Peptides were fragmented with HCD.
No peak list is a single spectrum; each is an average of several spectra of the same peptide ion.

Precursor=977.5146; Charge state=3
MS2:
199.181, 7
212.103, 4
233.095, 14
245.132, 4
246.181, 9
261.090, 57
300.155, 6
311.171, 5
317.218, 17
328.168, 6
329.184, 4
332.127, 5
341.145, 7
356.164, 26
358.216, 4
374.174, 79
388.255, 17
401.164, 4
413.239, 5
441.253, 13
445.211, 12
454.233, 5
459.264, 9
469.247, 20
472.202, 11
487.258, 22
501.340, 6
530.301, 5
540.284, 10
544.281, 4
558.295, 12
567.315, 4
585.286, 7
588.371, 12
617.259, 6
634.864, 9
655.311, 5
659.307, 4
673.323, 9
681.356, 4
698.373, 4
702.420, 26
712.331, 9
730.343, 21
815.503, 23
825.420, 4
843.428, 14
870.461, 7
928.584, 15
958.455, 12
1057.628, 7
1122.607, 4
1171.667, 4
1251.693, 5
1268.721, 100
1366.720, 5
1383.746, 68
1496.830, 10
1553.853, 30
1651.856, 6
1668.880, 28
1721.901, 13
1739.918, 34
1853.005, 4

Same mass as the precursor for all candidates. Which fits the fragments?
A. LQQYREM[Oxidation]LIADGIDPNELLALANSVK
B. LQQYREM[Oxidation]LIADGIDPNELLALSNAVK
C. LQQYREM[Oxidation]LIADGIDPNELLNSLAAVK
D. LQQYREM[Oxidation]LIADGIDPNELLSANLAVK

Answer: C
Matched b and y ions stand at 15 for A, 16 for B, 19 for C and 16 for D.

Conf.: confident, 99%
Annotated peaks:
y2	246.18
y3	317.22
y4	388.26
y5	501.34
y6	588.37
y7	702.42
y8	815.50
y9	928.58
y10	1057.63
y11	1171.67
y12	1268.72
y12(2+)	634.86
y13	1383.75
y14	1496.83
y15	1553.85
y16	1668.88
y17	1739.92
y17(2+)	870.46
y18	1853.01
y12-17	1251.69
y13-17	1366.72
y16-17	1651.86
y17-18	1721.90
internal-PN	212.10
internal-IAD	300.16
internal-PNE	341.15
internal-DGID	401.16
internal-LIAD	413.24
internal-PNEL	454.23
internal-PNELL	567.32
internal-PNELLN	681.36